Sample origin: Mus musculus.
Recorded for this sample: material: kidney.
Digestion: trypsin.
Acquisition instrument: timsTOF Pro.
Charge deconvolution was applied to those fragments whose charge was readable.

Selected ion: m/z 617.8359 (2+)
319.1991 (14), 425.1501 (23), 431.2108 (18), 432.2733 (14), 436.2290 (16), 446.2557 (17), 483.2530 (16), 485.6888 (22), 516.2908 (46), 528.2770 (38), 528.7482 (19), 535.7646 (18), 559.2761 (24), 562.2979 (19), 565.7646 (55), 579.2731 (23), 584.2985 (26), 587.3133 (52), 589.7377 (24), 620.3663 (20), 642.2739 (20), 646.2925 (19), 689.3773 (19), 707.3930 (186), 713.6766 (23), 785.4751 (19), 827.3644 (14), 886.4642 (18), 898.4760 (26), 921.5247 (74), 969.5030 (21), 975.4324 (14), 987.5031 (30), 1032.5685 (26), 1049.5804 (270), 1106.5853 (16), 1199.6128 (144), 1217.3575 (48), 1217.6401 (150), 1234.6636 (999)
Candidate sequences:
1. GQQK[hydroxyisobutyryl]SSTIATK [strong]
PTMs: hydroxyisobutyrylation on K4; Chemical formula: C51H91N15O20; Precursor mass error: +0.6 ppm; Bonds covered: 7 of 10; From protein: Tenascin (Tnc, Q80YX1); Location: 1781-1791; Organism: Mus musculus
Fragment annotation:
319.1991	y3
432.2733	y4
516.2908	y9-H2O++
528.2770	b4
620.3663	y6
689.3773	y7-H2O
707.3930	y7
898.4760	b8-H2O
921.5247	y8
969.5030	b9-H2O
987.5031	b9
1032.5685	y9-NH3
1049.5804	y9
1234.6636	precursor